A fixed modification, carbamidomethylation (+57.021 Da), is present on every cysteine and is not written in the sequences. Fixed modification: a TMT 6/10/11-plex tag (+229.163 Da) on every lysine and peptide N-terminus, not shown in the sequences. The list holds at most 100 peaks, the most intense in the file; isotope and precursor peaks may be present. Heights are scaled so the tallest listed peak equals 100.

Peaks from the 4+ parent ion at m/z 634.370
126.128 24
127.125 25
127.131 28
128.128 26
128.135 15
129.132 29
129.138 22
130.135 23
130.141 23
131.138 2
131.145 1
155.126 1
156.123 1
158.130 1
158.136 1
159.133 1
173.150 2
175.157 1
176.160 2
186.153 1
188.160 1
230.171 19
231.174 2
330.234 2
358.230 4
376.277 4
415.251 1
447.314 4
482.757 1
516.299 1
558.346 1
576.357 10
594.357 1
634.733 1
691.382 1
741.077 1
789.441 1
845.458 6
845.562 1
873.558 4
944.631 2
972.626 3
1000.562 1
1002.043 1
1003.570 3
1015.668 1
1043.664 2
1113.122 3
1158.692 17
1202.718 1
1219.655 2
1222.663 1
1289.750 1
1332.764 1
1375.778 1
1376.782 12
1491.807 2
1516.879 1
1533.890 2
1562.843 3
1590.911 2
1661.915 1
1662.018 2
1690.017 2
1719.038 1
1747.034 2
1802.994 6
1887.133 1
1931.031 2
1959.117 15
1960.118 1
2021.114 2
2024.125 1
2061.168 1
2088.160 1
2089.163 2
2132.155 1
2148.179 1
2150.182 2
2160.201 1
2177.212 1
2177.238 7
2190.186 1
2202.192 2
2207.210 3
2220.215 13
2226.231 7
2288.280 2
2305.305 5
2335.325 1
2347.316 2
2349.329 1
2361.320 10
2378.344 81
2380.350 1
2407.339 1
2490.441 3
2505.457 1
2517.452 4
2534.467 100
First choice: QGTKVADSSKGPDEAK
Estimated confidence: 0.99
Runners-up: none close
Elemental formula: C98[13C]16H192N24[15N]4O35 | Calculated mass: 2533.4523 Da | Share of listed intensity explained: 70% | Bond coverage: 15 of 15 | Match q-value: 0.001 | Protein's organism: Homo sapiens | Neutral mass: 2533.451 Da | Residues whose order the peaks leave open: none
Assignments:
mz,ion
126.128,tag reporter
127.125,tag reporter
127.131,tag reporter
128.128,tag reporter
128.135,tag reporter
129.132,tag reporter
129.138,tag reporter
130.135,tag reporter
130.141,tag reporter
131.138,tag reporter
131.145,tag reporter
230.171,intact tag
231.174,intact tag M+1
330.234,a1
358.230,b1
376.277,y1
415.251,b2
447.314,y2
516.299,b3
558.346,y3-H2O
576.357,y3
691.382,y4
845.458,y6
845.562,a4
873.558,b4
944.631,a5
972.626,b5
1015.668,a6
1043.664,b6
1158.692,b7
1202.718,y7
1289.750,y8
1332.764,b9
1376.782,y9
1491.807,y10
1562.843,y11
1661.915,y12
1662.018,a10
1690.017,b10
1719.038,a11
1747.034,b11
1959.117,b13
1960.118,b13 M+1
2088.160,b14
2160.201,y15-NH3
2177.238,y15
2534.467,precursor

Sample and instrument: Sampled organism(s): Homo sapiens. Recorded for this sample: strain: iPSC line with NKX2-1 GFP and SFTPC tdTomato reporters; material: iPSC-derived alveolar epithelial type 2 cells; genotype: doxycycline-inducible KRAS G12D in AAVS1; extract: whole proteome; tmt mix: doxycycline vs vehicle. The peptides result from digestion with trypsin. What were the spectra measured on? Q Exactive HF-X. The peak lists were processed by MaxQuant, which moves fragments of known charge to their 1+ m/z.